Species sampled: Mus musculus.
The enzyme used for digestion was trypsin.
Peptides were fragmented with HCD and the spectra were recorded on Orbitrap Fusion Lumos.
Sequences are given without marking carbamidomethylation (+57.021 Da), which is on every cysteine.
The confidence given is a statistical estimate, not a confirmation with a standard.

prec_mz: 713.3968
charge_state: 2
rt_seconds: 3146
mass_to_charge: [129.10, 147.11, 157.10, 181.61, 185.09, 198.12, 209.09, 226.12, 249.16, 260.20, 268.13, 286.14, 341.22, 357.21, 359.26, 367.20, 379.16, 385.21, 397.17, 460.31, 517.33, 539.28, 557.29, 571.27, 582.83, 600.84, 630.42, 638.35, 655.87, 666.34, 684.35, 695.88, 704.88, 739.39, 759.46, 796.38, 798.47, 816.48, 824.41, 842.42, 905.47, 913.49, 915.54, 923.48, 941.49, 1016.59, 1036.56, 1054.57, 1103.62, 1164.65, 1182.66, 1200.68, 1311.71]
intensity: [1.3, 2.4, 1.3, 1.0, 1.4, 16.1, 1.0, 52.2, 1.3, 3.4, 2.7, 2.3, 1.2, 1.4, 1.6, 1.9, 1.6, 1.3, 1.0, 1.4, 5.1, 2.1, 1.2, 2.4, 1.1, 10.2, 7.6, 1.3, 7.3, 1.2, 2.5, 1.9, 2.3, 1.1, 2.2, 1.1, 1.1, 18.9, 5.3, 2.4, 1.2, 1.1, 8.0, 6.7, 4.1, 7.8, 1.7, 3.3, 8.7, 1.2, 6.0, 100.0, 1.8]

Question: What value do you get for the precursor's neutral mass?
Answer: 1424.779 Da, from (m/z − 1.00728) × 2.

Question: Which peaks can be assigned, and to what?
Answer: y(1) +K (147.11) | y(2) +I (260.20) | y(4) +EK (517.33) | y(7) +AEV (816.48) | y(9) +IS (1016.59) | y(10) +S (1103.62) | y(11) +P (1200.68) | y(11)^2 (600.84) | b(2) +QP (226.12) | y(1)-18 (129.10) | y(7)-18 (798.47) | y(11)-18 (1182.66) | b(2)-17 (209.09) | a(2) (198.12) | prec-17^2 (704.88) | internal PS-28 (157.10) | internal PS (185.09) | internal VEK (357.21) | internal PSIS (385.21)

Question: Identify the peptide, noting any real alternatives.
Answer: QPPSISAEVEKIK
Conf.: 90%
Not ruled out: PQPSISAEVEKIK, probability 5%
These differ by one swap of neighbours.

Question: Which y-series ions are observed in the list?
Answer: y1, y2, y4, y7, y9, y10 and y11.

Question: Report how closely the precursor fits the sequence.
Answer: Theoretical m/z = 713.4010, thus error = -5.9 ppm.

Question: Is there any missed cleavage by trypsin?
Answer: The sequence shows 1: after K11.